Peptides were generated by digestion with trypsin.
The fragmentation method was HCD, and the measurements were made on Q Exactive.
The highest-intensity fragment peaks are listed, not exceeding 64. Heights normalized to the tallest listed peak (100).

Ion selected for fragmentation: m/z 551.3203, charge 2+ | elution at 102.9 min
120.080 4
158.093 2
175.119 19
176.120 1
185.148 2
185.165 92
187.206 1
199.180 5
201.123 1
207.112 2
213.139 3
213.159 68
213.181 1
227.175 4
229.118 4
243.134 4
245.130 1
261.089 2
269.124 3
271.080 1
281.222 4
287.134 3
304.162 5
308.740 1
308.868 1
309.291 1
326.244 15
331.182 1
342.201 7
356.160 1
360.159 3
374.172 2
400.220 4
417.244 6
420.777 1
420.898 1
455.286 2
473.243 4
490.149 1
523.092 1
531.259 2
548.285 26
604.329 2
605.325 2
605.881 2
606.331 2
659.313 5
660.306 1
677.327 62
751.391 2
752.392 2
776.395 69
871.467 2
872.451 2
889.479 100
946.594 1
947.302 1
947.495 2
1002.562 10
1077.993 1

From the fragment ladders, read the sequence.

Neutral precursor mass: 1100.626 Da, from m/z 551.3203 at charge 2+.

y fragments, read from the C-terminus, starting with one water and one proton (19.018):
y1 175.119: +156.101 = R
y2 304.162: +129.043 = E
y3 417.244: +113.082 = L/I
y4 548.285: +131.041 = M
y5 677.327: +129.042 = E
y6 776.395: +99.068 = V
y7 889.479: +113.084 = L/I
y8 1002.562: +113.083 = L/I
Taking the last y ion from MH+ leaves 99.07 = V

b-ion series, N-terminus onward, starting at 1.007 (a proton):
b2 213.159: +212.152 = a mass that would fit L/I + V
b3 326.244: +113.085 = L/I

The peptide that matches is VLLVEMLER, with a calculated mass of 1100.626 Da. The masses do not tell L from I, so that choice is not read from the ladders.

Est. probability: 99%
Fragment annotation: 889.479 -> y7, 185.165 -> a2, 776.395 -> y6, 213.159 -> b2, 677.327 -> y5, 548.285 -> y4, 175.119 -> y1, 326.244 -> b3, 1002.562 -> y8, 342.201 -> int LVE, 417.244 -> y3, 659.313 -> y5-H2O, 304.162 -> y2, 199.180 -> int LL-CO, 229.118 -> int VE, 227.175 -> int LL, 400.220 -> y3-NH3, 243.134 -> int LE, 473.243 -> int LVEM, 287.134 -> y2-NH3, 360.159 -> int VEM, 374.172 -> int EML, 531.259 -> y4-NH3, 158.093 -> y1-NH3, 261.089 -> int EM, 872.451 -> y7-NH3, 871.467 -> y7-H2O, 455.286 -> int LLVE, 660.306 -> y5-NH3, 245.130 -> int ML, 356.160 -> int EML-H2O, 201.123 -> int VE-CO, 176.120 -> y1 isotope